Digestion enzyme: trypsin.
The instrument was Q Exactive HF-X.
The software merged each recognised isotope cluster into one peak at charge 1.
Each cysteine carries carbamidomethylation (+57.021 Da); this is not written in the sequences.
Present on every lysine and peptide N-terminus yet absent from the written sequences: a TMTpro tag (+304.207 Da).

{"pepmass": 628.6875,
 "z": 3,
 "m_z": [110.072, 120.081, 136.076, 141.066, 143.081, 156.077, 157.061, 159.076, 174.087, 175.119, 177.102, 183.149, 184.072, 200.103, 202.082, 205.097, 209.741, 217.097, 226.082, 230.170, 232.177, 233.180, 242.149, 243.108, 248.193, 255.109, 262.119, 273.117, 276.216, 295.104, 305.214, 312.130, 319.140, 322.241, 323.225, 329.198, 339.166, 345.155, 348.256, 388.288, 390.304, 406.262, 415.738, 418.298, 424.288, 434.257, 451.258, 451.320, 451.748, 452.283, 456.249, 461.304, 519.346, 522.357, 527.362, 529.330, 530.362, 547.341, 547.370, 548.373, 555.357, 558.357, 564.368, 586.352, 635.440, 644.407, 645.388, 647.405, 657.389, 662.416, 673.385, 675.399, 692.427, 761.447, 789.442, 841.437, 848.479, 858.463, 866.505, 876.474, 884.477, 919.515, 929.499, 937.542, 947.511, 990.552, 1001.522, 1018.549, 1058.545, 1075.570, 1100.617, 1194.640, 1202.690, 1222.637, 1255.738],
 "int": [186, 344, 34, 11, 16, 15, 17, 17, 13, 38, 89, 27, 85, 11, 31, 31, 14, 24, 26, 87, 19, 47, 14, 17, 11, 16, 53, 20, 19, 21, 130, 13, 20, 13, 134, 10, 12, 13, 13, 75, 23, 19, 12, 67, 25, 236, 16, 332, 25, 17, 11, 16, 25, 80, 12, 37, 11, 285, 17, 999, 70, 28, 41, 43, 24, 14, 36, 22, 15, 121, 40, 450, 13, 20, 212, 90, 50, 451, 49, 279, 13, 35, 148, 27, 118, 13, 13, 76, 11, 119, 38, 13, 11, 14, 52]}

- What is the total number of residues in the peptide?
  It has 12 residues.

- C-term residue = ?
  K (lysine).

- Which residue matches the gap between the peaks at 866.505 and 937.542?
  Gap of 71.037 observed, consistent with residue mass 71.037 for alanine (A).

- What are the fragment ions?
  451.320 (y1), 548.373 (y2), 662.416 (y3), 866.505 (y5), 937.542 (y6), 434.257 (b1), 547.341 (b2), 675.399 (b3), 789.442 (b4), 876.474 (b5), 947.511 (b6), 1018.549 (b7), 1075.570 (b8), 1222.637 (b9), 530.362 (y2-H2O), 644.407 (y3-H2O), 645.388 (y3-NH3), 529.330 (b2-H2O), 657.389 (b3-H2O), 858.463 (b5-H2O), 929.499 (b6-H2O), 1001.522 (b7-NH3), 1058.545 (b8-NH3), 406.262 (a1), 519.346 (a2), 647.405 (a3), 761.447 (a4), 848.479 (a5), 919.515 (a6), 990.552 (a7), 1194.640 (a9), 141.066 (int. SA-H2O), 143.081 (int. AA), 159.076 (int. SA), 174.087 (int. NS-CO), 177.102 (int. GF-CO), 184.072 (int. NS-H2O), 200.103 (int. AAG), 202.082 (int. NS), 205.097 (int. GF), 242.149 (int. LQ), 243.108 (int. QN), 255.109 (int. NSA-H2O), 262.119 (int. FN), 273.117 (int. NSA), 319.140 (int. GFN), 120.081 (immonium F), 305.214 (cleaved tag)

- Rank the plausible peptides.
  1. ELQNSAAGFNPK | 0.99

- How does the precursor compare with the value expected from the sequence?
  Referenced to the computed m/z of 628.6872, the error is +0.5 ppm.

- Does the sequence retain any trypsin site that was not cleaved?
  No site was missed.

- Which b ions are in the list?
  b1, b2, b3, b4, b5, b6, b7, b8 and b9.